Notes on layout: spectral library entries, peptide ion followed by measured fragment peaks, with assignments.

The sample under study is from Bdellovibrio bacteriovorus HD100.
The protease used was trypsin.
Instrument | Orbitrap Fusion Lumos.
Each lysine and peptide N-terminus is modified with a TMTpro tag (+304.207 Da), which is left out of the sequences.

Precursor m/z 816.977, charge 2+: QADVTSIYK
* [226.810, 540]
* [226.826, 3173]
* [230.170, 3067]
* [233.180, 1415]
* [248.194, 367]
* [255.144, 499]
* [272.171, 7380]
* [305.214, 2158] [intact tag]
* [369.176, 287]
* [388.286, 543]
* [405.278, 1418] [a1]
* [433.272, 5748] [b1]
* [451.319, 5743] [y1]
* [459.262, 295]
* [476.314, 567] [a2]
* [504.309, 2131] [b2]
* [613.380, 329]
* [614.382, 7639] [y2]
* [618.332, 446]
* [619.336, 10000] [b3]
* [690.409, 820] [a4]
* [704.392, 553]
* [718.404, 4953] [b4]
* [727.464, 1999] [y3]
* [745.498, 339]
* [754.402, 337]
* [775.426, 540]
* [791.458, 286] [a5]
* [796.486, 297] [y4-H2O]
* [807.970, 1746] [prec-H2O++]
* [808.458, 1238] [prec-NH3++]
* [814.497, 3984] [y4]
* [819.451, 3723] [b5]
* [855.374, 601]
* [856.375, 708]
* [888.473, 2429] [b6-H2O]
* [900.497, 340]
* [906.484, 4337] [b6]
* [915.545, 4022] [y5]
* [959.859, 374]
* [974.536, 447]
* [991.572, 727] [a7]
* [998.199, 961]
* [998.530, 934]
* [998.860, 448]
* [1001.556, 3730] [b7-H2O]
* [1014.612, 3641] [y6]
* [1019.567, 3297] [b7]
* [1028.511, 364]
* [1129.641, 1697] [y7]
* [1154.635, 319] [a8]
* [1182.632, 3648] [b8]
* [1200.673, 2752] [y8]
* [1246.657, 368]
* [1248.658, 327]
* [1310.686, 346]
* [1318.678, 284]
* [1328.734, 1142]
* [1383.235, 302]
* [1403.783, 1659]
* [1419.235, 1101]
* [1471.807, 5988]
* [1475.817, 6646]
* [1477.824, 8942]
Chance of being right: 99%

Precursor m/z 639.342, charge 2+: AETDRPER
* [175.119, 1919] [y1]
* [222.792, 693]
* [226.814, 4430]
* [226.831, 3602]
* [303.200, 908]
* [323.225, 10000]
* [382.257, 669]
* [383.203, 754] [y3-H2O]
* [401.212, 3854] [y3]
* [421.817, 733]
* [477.055, 762]
* [505.294, 765] [b2]
* [515.291, 1414]
* [534.969, 1528]
* [540.289, 1333] [y4-NH3]
* [552.284, 2331] [b7++]
* [557.314, 5334] [y4]
* [561.291, 9511]
* [609.326, 3941]
* [609.818, 964]
* [618.329, 1355]
* [630.337, 4306] [prec-H2O++]
* [630.829, 9465] [prec-NH3++]
* [648.922, 994]
* [721.368, 5846] [b4]
* [745.386, 1178]
* [799.099, 709]
* [877.469, 1205] [b5]
* [911.409, 801]
* [915.968, 989]
* [946.434, 1306]
* [964.450, 3173]
* [1060.512, 1003]
* [1075.571, 769]
* [1086.542, 805] [b7-NH3]
* [1100.540, 820]
* [1102.541, 843]
* [1103.540, 3435]
* [1116.536, 1341]
* [1120.548, 3505]
* [1122.551, 2093]
Chance of being right: 90%